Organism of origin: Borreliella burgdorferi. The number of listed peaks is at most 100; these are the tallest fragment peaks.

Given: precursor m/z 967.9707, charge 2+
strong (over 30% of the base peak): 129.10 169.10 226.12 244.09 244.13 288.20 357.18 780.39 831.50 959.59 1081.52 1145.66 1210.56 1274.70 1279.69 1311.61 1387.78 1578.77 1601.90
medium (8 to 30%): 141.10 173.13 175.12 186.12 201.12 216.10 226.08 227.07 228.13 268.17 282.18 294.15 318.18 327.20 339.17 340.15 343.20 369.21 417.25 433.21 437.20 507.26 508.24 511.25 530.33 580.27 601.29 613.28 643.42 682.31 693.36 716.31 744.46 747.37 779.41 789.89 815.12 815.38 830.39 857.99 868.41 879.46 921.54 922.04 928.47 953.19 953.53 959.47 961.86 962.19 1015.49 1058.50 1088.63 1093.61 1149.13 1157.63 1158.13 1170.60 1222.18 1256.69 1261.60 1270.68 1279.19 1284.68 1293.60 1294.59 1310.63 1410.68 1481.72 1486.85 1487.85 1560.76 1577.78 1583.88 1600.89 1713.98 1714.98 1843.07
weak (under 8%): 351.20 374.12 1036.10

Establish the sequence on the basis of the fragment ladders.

Precursor neutral mass is 1933.927 Da (m/z 967.9707, charge state 2+).

y ladder from the C-terminus, baseline water + proton = 19.018:
y(n) 318.18: +299.16 = a mass that would fit L/I + W
y(n) 433.21: +115.03 = a mass that would fit D
y(n) 580.27: +147.06 = F
y(n) 693.36: +113.09 = L/I
y(n) 780.39: +87.03 = S
y(n) 879.46: +99.07 = V
y(n) 1081.52: +202.06 = a mass that would fit A + M, or D + S
y(n) 1210.56: +129.04 = E
y(n) 1311.61: +101.05 = T
y(n) 1410.68: +99.07 = V
y(n) 1481.72: +71.04 = A
y(n) 1578.77: +97.05 = P
Interval from the last y ion to the full peptide (MH+): 356.16 = a gap of unknown composition

b-ion ladder, read starting at the N-terminus, from a single proton (1.007):
b2 244.09: +243.08 = a mass that would fit D + Q, or E + N, or G + W
b3 357.18: +113.09 = L/I

Partial sequence: [243.08]LPAVTE[202.06]VSLF[115.03][299.16]. Read L as L or I.

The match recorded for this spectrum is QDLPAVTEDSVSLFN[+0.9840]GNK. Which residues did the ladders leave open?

QD accounts for the 243.08 gap (calc. 243.086).
DS accounts for the 202.06 gap (calc. 202.059).
N[+0.9840] accounts for the 115.03 gap (calc. 115.027).
GNK accounts for the 299.16 gap (calc. 299.159).
Whole peptide: calculated 1933.927 Da, measured 1933.927.

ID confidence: 0.98
Assignments: y1-H2O (129.10), a2 (216.10), b2-H2O (226.08), b2-NH3 (227.07), b2 (244.09), y2-NH3 (244.13), PAV internal (268.17), LPA internal (282.18), y3 (318.18), b3-H2O (339.17), b3-NH3 (340.15), b3 (357.18), PAVT internal (369.21), y4 (433.21), b4-NH3 (437.20), b5-H2O (507.26), b5-NH3 (508.24), y5 (580.27), PAVTED internal (613.28), y6 (693.36), y7 (780.39), y15^2+ (789.89), y8 (879.46), parent-NH3^2+ (959.47), y10 (1081.52), y11 (1210.56), y12-H2O (1293.60), y12-NH3 (1294.59), y12 (1311.61), y13 (1410.68), y14 (1481.72), y15-H2O (1560.76), y15 (1578.77)